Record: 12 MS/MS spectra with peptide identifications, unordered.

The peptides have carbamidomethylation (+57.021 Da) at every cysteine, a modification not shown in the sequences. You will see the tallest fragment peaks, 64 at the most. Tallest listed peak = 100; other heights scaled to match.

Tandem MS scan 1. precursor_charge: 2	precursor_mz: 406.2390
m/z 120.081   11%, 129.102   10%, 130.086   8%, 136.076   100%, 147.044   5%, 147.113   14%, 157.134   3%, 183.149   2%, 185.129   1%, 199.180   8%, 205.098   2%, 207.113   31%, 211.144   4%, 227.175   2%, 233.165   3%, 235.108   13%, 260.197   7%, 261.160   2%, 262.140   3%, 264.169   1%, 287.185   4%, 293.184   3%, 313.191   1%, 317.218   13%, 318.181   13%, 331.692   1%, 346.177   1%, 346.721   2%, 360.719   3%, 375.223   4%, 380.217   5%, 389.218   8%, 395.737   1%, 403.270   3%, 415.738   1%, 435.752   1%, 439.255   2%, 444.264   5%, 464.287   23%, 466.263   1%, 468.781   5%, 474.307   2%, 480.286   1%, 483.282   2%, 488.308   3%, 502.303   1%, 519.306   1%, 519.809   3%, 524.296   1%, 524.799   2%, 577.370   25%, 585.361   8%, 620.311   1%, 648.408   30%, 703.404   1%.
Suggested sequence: YAIFGLK [almost certain, 99%]
Fragment assignments: 120.08: Imm-F; 129.10: y1-H2O; 130.09: y1-NH3; 136.08: Imm-Y; 147.11: y1; 157.13: int(AI-CO); 185.13: int(AI); 205.10: int(FG); 207.11: a2; 233.17: int(IF-CO); 235.11: b2; 260.20: y2; 261.16: int(IF); 317.22: y3; 318.18: int(IFG); 389.22: int(AIFG); 464.29: y4; 577.37: y5; 648.41: y6

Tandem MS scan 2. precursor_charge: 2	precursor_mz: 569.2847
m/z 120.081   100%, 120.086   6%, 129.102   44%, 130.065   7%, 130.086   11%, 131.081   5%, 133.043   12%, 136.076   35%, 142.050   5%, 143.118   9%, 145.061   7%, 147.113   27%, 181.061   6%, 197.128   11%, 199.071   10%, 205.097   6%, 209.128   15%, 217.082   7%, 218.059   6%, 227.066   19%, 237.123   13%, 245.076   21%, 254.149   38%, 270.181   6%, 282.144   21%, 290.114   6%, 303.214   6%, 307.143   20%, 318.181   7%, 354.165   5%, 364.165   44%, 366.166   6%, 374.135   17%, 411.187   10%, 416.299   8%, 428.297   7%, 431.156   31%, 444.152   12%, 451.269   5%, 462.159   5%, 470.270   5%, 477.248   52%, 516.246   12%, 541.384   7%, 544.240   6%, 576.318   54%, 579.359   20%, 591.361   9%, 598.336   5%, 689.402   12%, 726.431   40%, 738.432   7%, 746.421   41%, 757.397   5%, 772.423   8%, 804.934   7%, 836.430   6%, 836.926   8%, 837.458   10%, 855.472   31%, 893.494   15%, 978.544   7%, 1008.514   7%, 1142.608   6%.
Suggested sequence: EDFGLVLGCK [almost certain, 99%]
Fragment assignments: 120.08: Imm-F; 129.10: y1-H2O; 130.09: y1-NH3; 133.04: Imm-C(cam); 147.11: y1; 205.10: int(FG); 217.08: a2; 218.06: int(GC); 227.07: b2-H2O; 245.08: b2; 270.18: int(GLV); 290.11: y2-NH3; 307.14: y2; 318.18: int(FGL); 364.17: y3; 374.14: b3-H2O; 431.16: b4-H2O; 477.25: y4; 544.24: b5-H2O; 576.32: y5; 689.40: y6; 746.42: y7; 893.49: y8; 1008.51: y9

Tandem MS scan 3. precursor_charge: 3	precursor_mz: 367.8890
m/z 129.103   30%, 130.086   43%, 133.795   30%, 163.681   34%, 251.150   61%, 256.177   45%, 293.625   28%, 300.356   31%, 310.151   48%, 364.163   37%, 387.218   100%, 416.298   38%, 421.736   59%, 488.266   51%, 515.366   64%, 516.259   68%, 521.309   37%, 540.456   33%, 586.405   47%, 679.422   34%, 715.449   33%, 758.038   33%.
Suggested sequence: RVMEAVRLK [almost certain, 99%]
Fragment assignments: 129.10: y1-H2O; 130.09: y1-NH3; 256.18: b2; 387.22: b3; 416.30: y3; 421.74: b7^2; 488.27: a4; 515.37: y4; 516.26: b4; 586.41: y5; 715.45: y6

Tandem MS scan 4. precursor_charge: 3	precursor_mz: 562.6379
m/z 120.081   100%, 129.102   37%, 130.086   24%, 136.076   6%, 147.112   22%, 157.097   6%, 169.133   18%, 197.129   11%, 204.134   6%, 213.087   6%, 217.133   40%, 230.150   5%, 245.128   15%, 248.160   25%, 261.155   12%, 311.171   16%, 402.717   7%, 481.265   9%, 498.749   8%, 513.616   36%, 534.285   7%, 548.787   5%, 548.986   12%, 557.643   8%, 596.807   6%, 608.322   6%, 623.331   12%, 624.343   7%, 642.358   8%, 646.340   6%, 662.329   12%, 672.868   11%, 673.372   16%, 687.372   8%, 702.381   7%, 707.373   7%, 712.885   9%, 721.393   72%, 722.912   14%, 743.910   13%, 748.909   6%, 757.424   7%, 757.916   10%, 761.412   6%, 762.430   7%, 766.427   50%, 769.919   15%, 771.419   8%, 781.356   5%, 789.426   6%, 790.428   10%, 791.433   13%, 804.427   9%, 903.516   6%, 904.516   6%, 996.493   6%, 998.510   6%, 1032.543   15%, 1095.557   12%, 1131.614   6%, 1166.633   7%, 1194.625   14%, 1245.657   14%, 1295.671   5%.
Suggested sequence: FPPVNVWDREVVTK [almost certain, 99%]
Fragment assignments: 120.08: Imm-F; 129.10: y1-H2O; 130.09: y1-NH3; 147.11: y1; 169.13: int(PV-CO); 197.13: int(PV); 217.13: a2; 230.15: y2-H2O; 245.13: b2; 248.16: y2; 311.17: int(PVN); 481.27: y12^3; 513.62: y13^3; 623.33: y10^2; 672.87: y11^2; 673.37: y11^2+i; 712.89: y12-NH3^2; 721.39: y12^2; 761.41: y13-NH3^2; 769.92: y13^2; 1032.54: y8; 1131.61: y9; 1245.66: y10

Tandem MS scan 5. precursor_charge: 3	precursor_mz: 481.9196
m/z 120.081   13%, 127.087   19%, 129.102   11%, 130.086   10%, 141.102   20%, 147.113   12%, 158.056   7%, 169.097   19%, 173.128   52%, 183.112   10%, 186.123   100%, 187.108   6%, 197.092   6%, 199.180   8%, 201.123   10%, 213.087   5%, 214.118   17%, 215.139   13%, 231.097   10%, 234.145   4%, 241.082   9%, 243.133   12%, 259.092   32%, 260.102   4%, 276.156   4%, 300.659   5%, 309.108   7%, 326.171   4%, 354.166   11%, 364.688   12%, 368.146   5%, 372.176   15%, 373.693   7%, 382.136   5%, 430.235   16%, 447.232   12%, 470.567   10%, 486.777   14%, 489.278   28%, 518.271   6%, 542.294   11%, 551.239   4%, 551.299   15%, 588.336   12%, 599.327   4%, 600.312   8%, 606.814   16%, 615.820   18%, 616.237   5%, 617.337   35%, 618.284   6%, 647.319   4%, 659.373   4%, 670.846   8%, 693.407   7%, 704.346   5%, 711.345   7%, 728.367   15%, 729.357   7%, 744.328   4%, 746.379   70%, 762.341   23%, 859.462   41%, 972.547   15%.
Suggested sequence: NVEELIEQGREK [almost certain, 99%]
Fragment assignments: 129.10: y1-H2O; 130.09: y1-NH3; 147.11: y1; 186.12: a2; 197.09: b2-NH3; 214.12: b2; 215.14: int(EL-CO); 231.10: int(EE-CO); 241.08: int(EE-H2O); 243.13: int(EL); 259.09: int(EE); 276.16: y2; 300.66: y5-NH3^2; 354.17: int(EEL-H2O); 364.69: y6-H2O^2; 372.18: int(EEL); 373.69: y6^2; 430.24: y7^2; 486.78: y8^2; 489.28: y4; 542.29: y9-H2O^2; 551.30: y9^2; 599.33: y5-H2O; 600.31: y5-NH3; 606.81: y10-H2O^2; 615.82: y10^2; 617.34: y5; 728.37: y6-H2O; 729.36: y6-NH3; 746.38: y6; 859.46: y7; 972.55: y8

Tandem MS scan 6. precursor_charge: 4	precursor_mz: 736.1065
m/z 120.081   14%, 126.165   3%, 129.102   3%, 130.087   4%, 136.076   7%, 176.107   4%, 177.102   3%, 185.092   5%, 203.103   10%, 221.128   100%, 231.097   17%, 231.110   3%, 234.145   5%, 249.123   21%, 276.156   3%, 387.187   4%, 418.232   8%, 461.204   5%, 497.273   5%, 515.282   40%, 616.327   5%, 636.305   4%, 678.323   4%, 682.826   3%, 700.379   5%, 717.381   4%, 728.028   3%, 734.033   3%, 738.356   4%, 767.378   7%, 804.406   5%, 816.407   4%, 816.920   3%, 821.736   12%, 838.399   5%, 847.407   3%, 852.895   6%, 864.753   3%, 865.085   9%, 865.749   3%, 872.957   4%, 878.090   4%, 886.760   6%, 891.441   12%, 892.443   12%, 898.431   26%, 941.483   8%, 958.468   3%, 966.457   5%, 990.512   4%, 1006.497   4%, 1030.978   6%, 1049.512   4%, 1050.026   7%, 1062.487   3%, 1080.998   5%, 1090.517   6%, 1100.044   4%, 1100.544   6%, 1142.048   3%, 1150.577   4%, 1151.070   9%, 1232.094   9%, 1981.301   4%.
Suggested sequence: TFTEYTTSEHIRHQGYVSSTTPPSSK [almost certain, 99%]
Fragment assignments: 120.08: Imm-F; 129.10: y1-H2O; 130.09: y1-NH3; 136.08: Imm-Y; 185.09: int(PS); 203.10: int(TT); 221.13: a2; 231.10: int(TE); 231.11: b2-H2O; 234.15: y2; 249.12: b2; 387.19: int(STTP); 418.23: y4; 461.20: b4-H2O; 497.27: y5-H2O; 515.28: y5; 616.33: y6; 717.38: y7; 738.36: y14^2; 767.38: y21^3; 804.41: y8; 816.41: y15^2; 821.74: y22^3; 864.75: y23^3; 865.09: y23^3+i; 872.96: y16^2; 891.44: y9; 892.44: y9+i; 898.43: y24^3; 941.48: y17^2; 990.51: y10; 1049.51: y19^2; 1100.04: y20^2; 1100.54: y20^2+i; 1142.05: y21-NH3^2; 1150.58: y21^2; 1151.07: y21^2+i; 1232.09: y22^2

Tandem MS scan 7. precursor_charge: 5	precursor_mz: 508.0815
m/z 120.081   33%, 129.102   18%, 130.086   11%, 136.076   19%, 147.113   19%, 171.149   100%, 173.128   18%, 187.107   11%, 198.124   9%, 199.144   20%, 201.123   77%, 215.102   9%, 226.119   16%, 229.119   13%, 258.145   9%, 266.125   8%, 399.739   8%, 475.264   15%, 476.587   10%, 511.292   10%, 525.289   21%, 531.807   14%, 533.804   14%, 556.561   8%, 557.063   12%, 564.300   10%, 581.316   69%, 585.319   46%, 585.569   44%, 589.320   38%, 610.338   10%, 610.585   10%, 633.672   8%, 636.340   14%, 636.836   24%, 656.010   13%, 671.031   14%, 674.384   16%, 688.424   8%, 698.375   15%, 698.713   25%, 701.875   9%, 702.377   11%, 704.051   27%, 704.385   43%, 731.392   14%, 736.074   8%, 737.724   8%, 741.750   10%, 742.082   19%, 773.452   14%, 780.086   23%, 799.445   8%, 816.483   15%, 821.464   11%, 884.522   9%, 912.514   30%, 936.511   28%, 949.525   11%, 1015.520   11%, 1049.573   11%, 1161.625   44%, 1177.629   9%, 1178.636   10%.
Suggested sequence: VVDIVLRDSLHQPQYVERLEK [highly likely, 90%]
Fragment assignments: 129.10: y1-H2O; 130.09: y1-NH3; 136.08: Imm-Y; 147.11: y1; 171.15: a2; 199.14: b2; 258.15: y2-H2O; 581.32: y9^2; 636.34: y10-H2O^2; 636.84: y10-NH3^2; 671.03: y16^3; 674.38: y5; 704.05: y17^3; 704.39: y17^3+i; 741.75: y18^3; 742.08: y18^3+i; 773.45: y6; 780.09: y19^3; 936.51: y7; 1161.63: y9

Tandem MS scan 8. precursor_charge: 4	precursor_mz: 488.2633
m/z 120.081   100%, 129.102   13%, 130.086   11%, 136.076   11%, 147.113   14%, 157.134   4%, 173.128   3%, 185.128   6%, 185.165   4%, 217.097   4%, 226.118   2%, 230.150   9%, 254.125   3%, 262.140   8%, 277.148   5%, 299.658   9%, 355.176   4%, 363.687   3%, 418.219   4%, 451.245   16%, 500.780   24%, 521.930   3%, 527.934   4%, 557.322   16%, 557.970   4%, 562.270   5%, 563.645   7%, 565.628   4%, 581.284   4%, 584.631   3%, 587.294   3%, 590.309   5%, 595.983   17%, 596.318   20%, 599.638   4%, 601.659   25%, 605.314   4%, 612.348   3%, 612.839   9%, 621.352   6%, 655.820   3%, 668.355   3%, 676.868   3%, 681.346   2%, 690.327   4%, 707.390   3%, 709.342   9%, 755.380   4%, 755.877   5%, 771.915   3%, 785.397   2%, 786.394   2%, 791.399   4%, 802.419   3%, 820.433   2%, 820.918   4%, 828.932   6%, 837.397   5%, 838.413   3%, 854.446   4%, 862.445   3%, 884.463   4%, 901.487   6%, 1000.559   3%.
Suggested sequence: FNRYQQLVVRQQQDK [almost certain, 99%]
Fragment assignments: 120.08: Imm-F; 129.10: y1-H2O; 130.09: y1-NH3; 136.08: Imm-Y; 147.11: y1; 262.14: y2; 355.18: b5^2; 418.22: b3; 451.25: y7^2; 500.78: y8^2; 557.32: y9^2; 562.27: int(NRYQ); 581.28: b4; 601.66: y14^3; 612.35: y10-H2O^2; 612.84: y10-NH3^2; 621.35: y10^2; 676.87: y11-NH3^2; 681.35: a5; 709.34: b5; 771.92: b12-H2O^2; 785.40: y6-NH3; 786.39: y6-NH3+i; 802.42: y6; 837.40: b6; 884.46: y7-NH3; 901.49: y7; 1000.56: y8

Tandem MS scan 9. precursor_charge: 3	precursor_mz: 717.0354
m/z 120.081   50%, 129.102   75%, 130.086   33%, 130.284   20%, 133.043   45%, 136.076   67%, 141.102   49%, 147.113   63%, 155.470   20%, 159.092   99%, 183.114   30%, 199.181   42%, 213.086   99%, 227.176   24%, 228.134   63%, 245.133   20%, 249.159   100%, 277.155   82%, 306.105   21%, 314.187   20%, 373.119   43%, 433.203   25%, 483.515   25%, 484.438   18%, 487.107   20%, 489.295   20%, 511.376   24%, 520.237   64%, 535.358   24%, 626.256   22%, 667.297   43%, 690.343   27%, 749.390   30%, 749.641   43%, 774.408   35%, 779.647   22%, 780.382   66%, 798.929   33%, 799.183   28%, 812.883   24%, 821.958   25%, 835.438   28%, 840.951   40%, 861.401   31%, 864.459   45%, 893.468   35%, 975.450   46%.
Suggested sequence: LYLDTGLLVWNGNGISGNDK [highly likely, 90%]
Fragment assignments: 129.10: y1-H2O; 130.09: y1-NH3; 136.08: Imm-Y; 147.11: y1; 159.09: Imm-W; 249.16: a2; 277.16: b2; 433.20: y4; 520.24: y5; 690.34: y7; 861.40: y9; 975.45: y10

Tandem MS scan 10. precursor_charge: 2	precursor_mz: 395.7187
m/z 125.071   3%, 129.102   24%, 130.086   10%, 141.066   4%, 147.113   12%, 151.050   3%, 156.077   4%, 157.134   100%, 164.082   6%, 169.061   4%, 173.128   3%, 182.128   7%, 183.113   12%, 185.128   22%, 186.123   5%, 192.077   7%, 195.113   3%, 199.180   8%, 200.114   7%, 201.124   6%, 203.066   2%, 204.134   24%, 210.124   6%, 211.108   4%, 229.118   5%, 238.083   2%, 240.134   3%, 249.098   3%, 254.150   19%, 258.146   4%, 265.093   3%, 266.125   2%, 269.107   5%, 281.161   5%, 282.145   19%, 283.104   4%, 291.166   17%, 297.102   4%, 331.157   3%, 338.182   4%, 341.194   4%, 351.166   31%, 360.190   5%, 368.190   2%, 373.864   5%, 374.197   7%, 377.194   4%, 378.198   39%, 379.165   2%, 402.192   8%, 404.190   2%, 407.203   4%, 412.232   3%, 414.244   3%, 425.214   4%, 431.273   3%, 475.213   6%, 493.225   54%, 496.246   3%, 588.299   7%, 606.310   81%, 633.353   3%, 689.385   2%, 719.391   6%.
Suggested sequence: ALIDSSGK [almost certain, 99%]
Fragment assignments: 129.10: y1-H2O; 130.09: y1-NH3; 147.11: y1; 157.13: a2; 185.13: b2; 186.12: y2-H2O; 201.12: int(ID-CO); 203.07: int(DS); 204.13: y2; 229.12: int(ID); 291.17: y3; 360.19: y4-H2O; 378.20: y4; 475.21: y5-H2O; 493.23: y5; 588.30: y6-H2O; 606.31: y6; 719.39: y7

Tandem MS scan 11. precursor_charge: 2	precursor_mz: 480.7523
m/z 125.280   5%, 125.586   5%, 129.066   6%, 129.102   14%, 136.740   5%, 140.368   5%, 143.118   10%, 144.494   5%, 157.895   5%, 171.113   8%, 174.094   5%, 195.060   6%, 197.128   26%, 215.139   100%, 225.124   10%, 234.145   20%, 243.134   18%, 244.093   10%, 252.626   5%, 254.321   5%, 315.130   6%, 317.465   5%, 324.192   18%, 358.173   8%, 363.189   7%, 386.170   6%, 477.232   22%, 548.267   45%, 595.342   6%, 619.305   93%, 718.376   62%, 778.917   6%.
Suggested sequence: EIVAANESK [almost certain, 99%]
Fragment assignments: 129.10: y1-H2O; 143.12: int(VA-CO); 171.11: int(VA); 215.14: a2; 225.12: b2-H2O; 234.15: y2; 243.13: b2; 244.09: int(NE); 315.13: int(ANE); 324.19: b3-H2O; 363.19: y3; 386.17: int(AANE); 477.23: y4; 548.27: y5; 619.31: y6; 718.38: y7

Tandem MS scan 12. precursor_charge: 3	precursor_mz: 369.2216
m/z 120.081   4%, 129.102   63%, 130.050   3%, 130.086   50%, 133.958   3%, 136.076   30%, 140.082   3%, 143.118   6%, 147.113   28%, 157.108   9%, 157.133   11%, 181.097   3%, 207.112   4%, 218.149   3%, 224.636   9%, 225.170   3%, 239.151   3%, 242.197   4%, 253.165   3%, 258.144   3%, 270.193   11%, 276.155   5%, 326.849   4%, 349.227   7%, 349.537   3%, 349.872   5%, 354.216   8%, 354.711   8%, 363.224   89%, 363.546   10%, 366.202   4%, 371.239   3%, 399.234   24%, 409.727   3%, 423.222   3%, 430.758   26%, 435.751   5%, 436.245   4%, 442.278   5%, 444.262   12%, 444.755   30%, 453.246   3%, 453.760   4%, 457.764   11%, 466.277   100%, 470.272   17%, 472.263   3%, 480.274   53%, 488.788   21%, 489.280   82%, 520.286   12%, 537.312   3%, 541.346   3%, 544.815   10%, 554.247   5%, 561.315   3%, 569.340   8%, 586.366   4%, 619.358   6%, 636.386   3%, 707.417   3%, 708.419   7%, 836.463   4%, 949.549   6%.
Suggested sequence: RLEAVRYAK [almost certain, 99%]
Fragment assignments: 129.10: y1-H2O; 130.09: y1-NH3; 136.08: Imm-Y; 147.11: y1; 218.15: y2; 242.20: a2; 253.17: b2-NH3; 270.19: b2; 354.22: y6^2; 354.71: b6-NH3^2; 363.22: b6^2; 363.55: p-NH3^3; 371.24: a3; 399.23: b3; 409.73: y7-H2O^2; 435.75: b7-H2O^2; 436.25: b7-NH3^2; 442.28: a4; 444.76: b7^2; 453.25: b4-NH3; 466.28: y8-H2O^2; 470.27: b4; 480.27: b8^2; 520.29: y4-NH3; 537.31: y4; 541.35: a5; 569.34: b5; 619.36: y5-NH3; 636.39: y5; 707.42: y6; 708.42: b6-NH3; 836.46: y7; 949.55: y8

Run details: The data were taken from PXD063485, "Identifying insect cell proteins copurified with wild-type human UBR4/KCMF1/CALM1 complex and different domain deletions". The biological material was derived from Trichoplusia ni. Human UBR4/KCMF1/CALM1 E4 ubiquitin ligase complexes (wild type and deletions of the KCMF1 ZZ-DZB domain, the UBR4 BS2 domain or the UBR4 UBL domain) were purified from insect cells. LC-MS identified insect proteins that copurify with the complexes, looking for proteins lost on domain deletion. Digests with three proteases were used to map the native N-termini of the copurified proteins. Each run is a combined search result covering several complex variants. The sample: strain: High Five cells; material: purified recombinant human UBR4/KCMF1/CALM1 complex with copurified insect proteins; extract: HisTrap affinity and size-exclusion purification. Cleavage enzyme: trypsin. Instrument and fragmentation method: Orbitrap Exploris 480, HCD.